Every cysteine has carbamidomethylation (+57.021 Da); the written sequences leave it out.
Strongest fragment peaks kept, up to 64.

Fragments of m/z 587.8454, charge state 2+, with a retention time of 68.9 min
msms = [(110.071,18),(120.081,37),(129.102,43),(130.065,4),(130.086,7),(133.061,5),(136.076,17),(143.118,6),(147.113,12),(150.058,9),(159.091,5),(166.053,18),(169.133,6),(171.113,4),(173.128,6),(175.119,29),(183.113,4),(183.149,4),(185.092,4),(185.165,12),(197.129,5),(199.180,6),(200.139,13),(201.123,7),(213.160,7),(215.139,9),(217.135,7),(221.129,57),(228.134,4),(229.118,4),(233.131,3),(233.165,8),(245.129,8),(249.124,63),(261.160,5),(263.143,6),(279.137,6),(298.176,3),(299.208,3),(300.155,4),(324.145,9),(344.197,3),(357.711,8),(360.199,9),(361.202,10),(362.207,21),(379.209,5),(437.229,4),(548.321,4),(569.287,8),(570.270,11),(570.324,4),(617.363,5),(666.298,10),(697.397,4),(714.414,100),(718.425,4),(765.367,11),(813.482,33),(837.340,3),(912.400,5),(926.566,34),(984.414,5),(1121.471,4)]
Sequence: TFIVPSILER - 0.99
Theoretical neutral mass: 1173.6758 Da; Intensity explained: 58%; Bond coverage: 5 of 9; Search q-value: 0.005; Order not fixed by the main ion series: T1-F2, S6-E9
Fragment annotation:
imm F	120.08
int. VP-CO	169.13
int. SI-CO	173.13
y1	175.12
int. SI-H2O	183.11
int. PS	185.09
int. IV-CO	185.17
int. VP	197.13
int. SI	201.12
int. IV	213.16
a2	221.13
int. FI-CO	233.17
b2	249.12
int. FI	261.16
int. PSI	298.18
b3-H2O	344.20
y6++	357.71
b3	362.21
y5	617.36
y6	714.41
y7	813.48
y8	926.57

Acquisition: Digest: trypsin. Spectra were acquired by HCD fragmentation; the instrument was Orbitrap Exploris 480.